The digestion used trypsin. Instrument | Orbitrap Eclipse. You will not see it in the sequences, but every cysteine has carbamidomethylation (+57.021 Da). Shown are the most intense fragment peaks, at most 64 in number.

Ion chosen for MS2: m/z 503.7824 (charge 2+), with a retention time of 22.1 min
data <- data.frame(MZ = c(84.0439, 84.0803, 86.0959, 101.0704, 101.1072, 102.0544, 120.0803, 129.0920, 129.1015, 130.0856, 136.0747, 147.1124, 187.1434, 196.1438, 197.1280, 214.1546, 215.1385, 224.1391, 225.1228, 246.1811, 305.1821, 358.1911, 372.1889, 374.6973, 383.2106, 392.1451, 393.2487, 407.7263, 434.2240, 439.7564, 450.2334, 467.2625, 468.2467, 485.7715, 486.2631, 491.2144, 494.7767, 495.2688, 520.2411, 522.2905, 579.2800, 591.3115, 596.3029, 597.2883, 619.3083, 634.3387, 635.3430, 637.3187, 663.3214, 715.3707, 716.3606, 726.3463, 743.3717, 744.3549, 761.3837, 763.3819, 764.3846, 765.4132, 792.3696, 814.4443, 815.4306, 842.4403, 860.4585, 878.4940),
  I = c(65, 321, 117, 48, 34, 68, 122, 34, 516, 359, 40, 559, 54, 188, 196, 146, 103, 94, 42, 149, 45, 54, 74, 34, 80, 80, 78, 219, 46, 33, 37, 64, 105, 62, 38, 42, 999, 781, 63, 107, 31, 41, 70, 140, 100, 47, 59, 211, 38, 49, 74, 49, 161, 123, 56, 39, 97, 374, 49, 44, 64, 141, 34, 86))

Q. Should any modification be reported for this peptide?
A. Negative.

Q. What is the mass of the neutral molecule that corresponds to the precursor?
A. 1005.550 Da, i.e. (m/z − 1.00728) × 2.

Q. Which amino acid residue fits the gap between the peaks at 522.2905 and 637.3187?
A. The gap amounts to 115.0282; the matching residue is aspartate (D) at residue mass 115.0269.

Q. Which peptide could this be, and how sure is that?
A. QLKDEFVK 99%

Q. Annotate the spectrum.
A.
84.0439  imm(E-H2O)
84.0803  imm(K-NH3)
86.0959  imm(L/I)
101.0704  a(1)
101.1072  imm(K)
102.0544  imm(E)
120.0803  imm(F)
129.1015  y(1)-H2O
130.0856  y(1)-NH3
147.1124  y(1)
214.1546  a(2)
224.1391  b(2)-H2O
225.1228  b(2)-NH3
246.1811  y(2)
372.1889  b(6)-H2O++
374.6973  y(6)-NH3++
383.2106  y(6)++
392.1451  internal DEF
393.2487  y(3)
439.7564  y(7)++
467.2625  b(4)-H2O
468.2467  b(4)-NH3
491.2144  internal DEFV
494.7767  prec-H2O++
495.2688  prec-NH3++
520.2411  internal KDEF
522.2905  y(4)
596.3029  b(5)-H2O
597.2883  b(5)-NH3
619.3083  y(5)-H2O
637.3187  y(5)
743.3717  b(6)-H2O
744.3549  b(6)-NH3
761.3837  b(6)
765.4132  y(6)
842.4403  b(7)-H2O
860.4585  b(7)
878.4940  y(7)
Probable co-eluting peptide: EIESIESAK/2 at m/z 503.26, with y(3) 305.1821, y(4) 434.2240, y(6) 634.3387, y(7) 763.3819